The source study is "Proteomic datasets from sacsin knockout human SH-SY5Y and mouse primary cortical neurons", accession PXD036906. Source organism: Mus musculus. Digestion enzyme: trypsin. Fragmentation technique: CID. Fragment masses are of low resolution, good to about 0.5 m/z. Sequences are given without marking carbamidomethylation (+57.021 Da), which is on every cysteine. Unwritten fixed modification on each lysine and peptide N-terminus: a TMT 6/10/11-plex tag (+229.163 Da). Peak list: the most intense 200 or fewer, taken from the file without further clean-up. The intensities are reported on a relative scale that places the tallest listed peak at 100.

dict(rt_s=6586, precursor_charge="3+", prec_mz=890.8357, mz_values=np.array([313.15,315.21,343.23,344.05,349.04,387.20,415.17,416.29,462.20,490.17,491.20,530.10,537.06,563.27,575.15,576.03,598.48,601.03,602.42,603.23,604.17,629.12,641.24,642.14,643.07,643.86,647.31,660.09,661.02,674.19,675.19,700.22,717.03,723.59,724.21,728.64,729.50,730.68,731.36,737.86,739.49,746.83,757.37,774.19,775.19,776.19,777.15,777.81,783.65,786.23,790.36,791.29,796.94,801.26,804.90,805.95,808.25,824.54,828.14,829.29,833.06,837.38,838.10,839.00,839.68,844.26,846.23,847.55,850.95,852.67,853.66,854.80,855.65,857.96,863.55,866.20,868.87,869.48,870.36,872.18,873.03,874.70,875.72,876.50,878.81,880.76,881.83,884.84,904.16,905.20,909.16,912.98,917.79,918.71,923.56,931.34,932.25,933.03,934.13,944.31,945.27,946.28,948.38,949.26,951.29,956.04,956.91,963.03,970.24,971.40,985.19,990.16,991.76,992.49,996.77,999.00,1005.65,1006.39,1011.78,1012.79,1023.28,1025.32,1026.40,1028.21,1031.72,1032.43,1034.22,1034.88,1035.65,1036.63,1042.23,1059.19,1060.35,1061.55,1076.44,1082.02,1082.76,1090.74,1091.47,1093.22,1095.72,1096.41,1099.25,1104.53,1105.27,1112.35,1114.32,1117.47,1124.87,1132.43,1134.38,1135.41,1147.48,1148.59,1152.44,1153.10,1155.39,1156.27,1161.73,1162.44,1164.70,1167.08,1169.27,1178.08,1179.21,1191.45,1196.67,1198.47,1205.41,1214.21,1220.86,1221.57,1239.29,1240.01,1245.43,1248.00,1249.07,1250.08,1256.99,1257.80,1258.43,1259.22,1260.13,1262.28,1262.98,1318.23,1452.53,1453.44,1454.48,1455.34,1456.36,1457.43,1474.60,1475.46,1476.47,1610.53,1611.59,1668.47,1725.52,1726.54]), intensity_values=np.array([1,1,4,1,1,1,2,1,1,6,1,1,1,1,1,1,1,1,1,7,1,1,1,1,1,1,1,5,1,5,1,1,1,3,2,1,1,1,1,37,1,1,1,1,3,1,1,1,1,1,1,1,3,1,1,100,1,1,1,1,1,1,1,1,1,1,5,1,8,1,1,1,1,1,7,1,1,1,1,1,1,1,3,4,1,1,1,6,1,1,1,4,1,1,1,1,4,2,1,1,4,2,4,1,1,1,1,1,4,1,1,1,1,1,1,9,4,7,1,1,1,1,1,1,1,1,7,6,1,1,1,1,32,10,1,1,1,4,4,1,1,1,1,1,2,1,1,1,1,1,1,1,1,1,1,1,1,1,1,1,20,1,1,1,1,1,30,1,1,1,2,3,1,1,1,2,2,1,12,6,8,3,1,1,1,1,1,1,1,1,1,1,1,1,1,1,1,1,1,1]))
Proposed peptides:
- LFIATAVDGKPEYFPTISSR, firm
Elemental formula: C119[13C]8H198N26[15N]2O34; Monoisotopic mass: 2669.4834 Da; Precursor mass error: +0.7 ppm; Intensity explained: 62%; Cleavages seen: 12 of 19; Protein: Plexin-A4 (Plxna4, Q80UG2); Protein positions: 182-201; Taxon: Mus musculus; Neutral mass: 2669.485 Da; Order not shown by the fragments: G9-K10, P11-E12, P15-R20
Identified fragments: 343.23 -> b1; 490.17 -> b2; 491.20 -> b2 iso1; 603.23 -> b3; 604.17 -> b3 iso1; 660.09 -> y6; 661.02 -> y6 iso1; 674.19 -> b4; 675.19 -> b4 iso1; 737.86 -> b10 2+; 775.19 -> b5; 776.19 -> b5 iso1; 796.94 -> y12-H2O 2+; 805.95 -> y12 2+; 846.23 -> b6; 850.95 -> b12 2+; 863.55 -> y13 2+; 884.84 -> p-H2O 3+; 912.98 -> y14 2+; 932.25 -> b13 2+; 945.27 -> b7; 946.28 -> b7 iso1; 948.38 -> y15 2+; 970.24 -> y8; 971.40 -> y8 iso1; 999.00 -> y16 2+; 1034.22 -> y17 2+; 1060.35 -> b8; 1061.55 -> b8 iso1; 1090.74 -> y18 2+; 1164.70 -> y19 2+